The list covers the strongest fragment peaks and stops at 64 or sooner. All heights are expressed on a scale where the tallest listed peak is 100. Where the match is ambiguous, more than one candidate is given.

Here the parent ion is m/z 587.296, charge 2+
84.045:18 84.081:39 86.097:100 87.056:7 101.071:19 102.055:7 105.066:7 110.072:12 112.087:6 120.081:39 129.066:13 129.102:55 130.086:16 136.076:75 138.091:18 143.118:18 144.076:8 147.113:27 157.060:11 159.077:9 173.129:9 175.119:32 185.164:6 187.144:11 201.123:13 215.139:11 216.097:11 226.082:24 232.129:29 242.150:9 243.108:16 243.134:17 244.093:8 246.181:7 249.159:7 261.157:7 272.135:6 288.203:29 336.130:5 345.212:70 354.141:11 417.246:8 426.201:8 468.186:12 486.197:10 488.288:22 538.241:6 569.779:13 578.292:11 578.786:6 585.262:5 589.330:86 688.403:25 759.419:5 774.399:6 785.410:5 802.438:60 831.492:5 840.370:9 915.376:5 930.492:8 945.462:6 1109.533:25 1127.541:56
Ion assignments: y1 (175.119); y2 (288.203); y3 (417.246); y4 (488.288); y5 (589.330); y6 (688.403); y7 (802.438); y8 (930.492); b1 (157.060); b2 (244.093); b4 (486.197); b5 (585.262); y7-17 (785.410); b2-18 (226.082); b3-18 (354.141); b4-18 (468.186); a1 (129.066); a2 (216.097); precursor-18^2 (578.292); precursor-17^2 (578.786); Imm-E-18 (84.045); Imm-L/I (86.097); Imm-N (87.056); Imm-Q (101.071); Imm-E (102.055); Imm-R-17 (112.087)
Sequence: [+27.9949]-QSQNVTAEIR
ID confidence: more likely than not, 75%
Also possible: QS[+27.9949]QNVTAEIR (less likely, 15%)

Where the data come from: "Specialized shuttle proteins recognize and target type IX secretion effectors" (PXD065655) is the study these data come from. The sample analysed here came from Flavobacterium johnsoniae. Sample conditions: strain: CJ1827 (streptomycin-resistant derivative of ATCC 17061); material: cell lysate; medium: Casitone Yeast Extract (CYE); extract: anti-GFP co-immunoprecipitation after DSSO cross-linking. Cleaved with trypsin. The instrument used was Q Exactive Plus. Charge deconvolution was applied to those fragments whose charge was readable.